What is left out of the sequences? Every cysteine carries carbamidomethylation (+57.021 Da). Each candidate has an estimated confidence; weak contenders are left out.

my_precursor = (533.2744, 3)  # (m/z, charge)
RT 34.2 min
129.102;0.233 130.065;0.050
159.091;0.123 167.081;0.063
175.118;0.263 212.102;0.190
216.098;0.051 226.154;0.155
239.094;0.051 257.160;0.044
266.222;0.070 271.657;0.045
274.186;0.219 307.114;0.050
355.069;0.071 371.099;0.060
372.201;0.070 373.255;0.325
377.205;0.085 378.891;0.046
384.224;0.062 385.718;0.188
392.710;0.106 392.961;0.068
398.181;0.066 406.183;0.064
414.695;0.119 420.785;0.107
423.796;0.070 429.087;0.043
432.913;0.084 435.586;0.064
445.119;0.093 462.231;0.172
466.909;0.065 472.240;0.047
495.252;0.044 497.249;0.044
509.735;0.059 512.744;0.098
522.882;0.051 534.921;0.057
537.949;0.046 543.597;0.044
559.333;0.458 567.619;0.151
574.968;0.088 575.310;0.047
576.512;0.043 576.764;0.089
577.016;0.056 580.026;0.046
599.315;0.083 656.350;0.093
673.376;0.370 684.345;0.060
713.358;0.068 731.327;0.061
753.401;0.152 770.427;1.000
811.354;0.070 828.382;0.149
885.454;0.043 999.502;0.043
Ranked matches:
* PKGTSQNDPNWVVR (prob. 99%)
Modifications: none; Chemical formula: C69H108N22O22; Calculated monoisotopic mass: 1596.8009 Da; Error: +0.3 ppm; Matched intensity: 63%; Backbone bonds with an ion: 10 of 13; Protein: Thrombospondin-1 (THBS1, P07996); Observed mass: 1596.801 Da
Peak annotations: y6 770.427; y4 559.333; y5 673.376; y3 373.255; y1 175.118; y2 274.186; int PN 212.102; y6 2+ 385.718; b2 226.154; y6-NH3 753.401; b8 828.382; Imm-W 159.091; b8 2+ 414.695; y5-NH3 656.350; y6-NH3 2+ 377.205; b6 599.315; b8-NH3 811.354; b7 713.358; int PNW 398.181; b8-NH3 2+ 406.183; b4 384.224; int SQ 216.098; y4-NH3 2+ 271.657; y2-NH3 257.160; int PNWV 497.249; y8 999.502; y7 885.454

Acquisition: This one is from Homo sapiens. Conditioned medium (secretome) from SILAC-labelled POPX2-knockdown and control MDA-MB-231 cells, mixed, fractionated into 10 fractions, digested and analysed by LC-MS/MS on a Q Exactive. Acquired with HCD fragmentation.